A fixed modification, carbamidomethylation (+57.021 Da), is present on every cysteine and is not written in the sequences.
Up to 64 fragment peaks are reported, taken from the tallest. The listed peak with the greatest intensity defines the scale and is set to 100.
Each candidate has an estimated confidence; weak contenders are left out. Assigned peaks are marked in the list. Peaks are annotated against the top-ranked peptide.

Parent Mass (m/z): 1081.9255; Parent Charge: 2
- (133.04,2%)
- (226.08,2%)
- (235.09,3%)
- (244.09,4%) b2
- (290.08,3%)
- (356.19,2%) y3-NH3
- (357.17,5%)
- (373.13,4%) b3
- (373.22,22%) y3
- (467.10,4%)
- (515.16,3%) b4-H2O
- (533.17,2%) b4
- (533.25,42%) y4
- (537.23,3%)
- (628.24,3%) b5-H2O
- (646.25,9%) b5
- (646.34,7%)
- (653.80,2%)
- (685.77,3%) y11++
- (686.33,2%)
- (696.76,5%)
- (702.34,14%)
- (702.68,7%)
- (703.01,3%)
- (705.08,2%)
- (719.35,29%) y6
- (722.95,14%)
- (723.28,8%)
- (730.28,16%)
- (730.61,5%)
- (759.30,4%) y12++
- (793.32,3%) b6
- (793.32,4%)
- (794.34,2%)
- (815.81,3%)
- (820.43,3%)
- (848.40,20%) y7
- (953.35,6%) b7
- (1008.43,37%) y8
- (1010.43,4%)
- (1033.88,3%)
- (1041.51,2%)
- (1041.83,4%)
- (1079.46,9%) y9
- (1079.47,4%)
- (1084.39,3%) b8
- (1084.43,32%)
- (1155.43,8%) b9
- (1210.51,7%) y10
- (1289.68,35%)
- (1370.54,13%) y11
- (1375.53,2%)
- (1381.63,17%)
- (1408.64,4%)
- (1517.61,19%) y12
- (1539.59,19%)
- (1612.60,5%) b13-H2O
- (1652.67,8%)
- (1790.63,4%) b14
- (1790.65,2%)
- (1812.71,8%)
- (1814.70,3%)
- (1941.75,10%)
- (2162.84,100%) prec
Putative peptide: ENECIFCMACESVCPTR
Confidence in the match: 0.99
Elemental formula: C85H135N25O31S5; Calculated mass: 2161.8359 Da; Share of listed intensity explained: 57%; Bonds covered: 12 of 16

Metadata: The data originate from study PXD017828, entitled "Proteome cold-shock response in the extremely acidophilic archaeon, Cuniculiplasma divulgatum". Derived from Cuniculiplasma divulgatum. Sample conditions: strain: S5 (JCM 30642T); material: cells; medium: modified DSMZ medium 88. Protein cleavage by trypsin.